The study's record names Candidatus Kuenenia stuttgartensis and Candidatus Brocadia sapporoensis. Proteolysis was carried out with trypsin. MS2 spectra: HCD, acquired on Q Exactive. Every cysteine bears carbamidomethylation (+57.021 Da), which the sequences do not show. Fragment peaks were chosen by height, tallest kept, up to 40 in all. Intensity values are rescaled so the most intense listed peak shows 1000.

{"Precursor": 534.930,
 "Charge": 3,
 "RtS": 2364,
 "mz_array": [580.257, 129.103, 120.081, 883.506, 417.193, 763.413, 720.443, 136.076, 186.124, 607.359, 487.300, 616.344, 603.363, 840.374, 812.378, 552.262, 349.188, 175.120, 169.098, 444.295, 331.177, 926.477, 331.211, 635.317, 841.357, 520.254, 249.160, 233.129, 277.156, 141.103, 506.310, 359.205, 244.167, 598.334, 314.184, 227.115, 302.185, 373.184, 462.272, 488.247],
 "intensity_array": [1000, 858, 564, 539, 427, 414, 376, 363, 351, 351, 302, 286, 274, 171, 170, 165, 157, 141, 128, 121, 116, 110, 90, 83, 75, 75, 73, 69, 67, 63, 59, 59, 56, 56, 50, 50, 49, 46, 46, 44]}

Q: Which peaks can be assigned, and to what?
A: 244.167 y2 +PK; 487.300 y4 +SR; 616.344 y5 +E; 763.413 y6 +F; 926.477 y7 +Y; 417.193 b3 +RME; 580.257 b4 +Y; 840.374 b6 +PY; 129.103 y1-H2O; 598.334 y5-H2O; 552.262 a4; 812.378 a6; 373.184 internal ESR; 520.254 internal FESR; 120.081 imm F; 136.076 imm Y

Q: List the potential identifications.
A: RMEYPYFESRPK - very strong

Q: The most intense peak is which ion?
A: Identity of m/z 580.257: b4 - the first 4 residues (RMEY), charge 1+.

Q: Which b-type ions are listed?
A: b3, b4 and b6.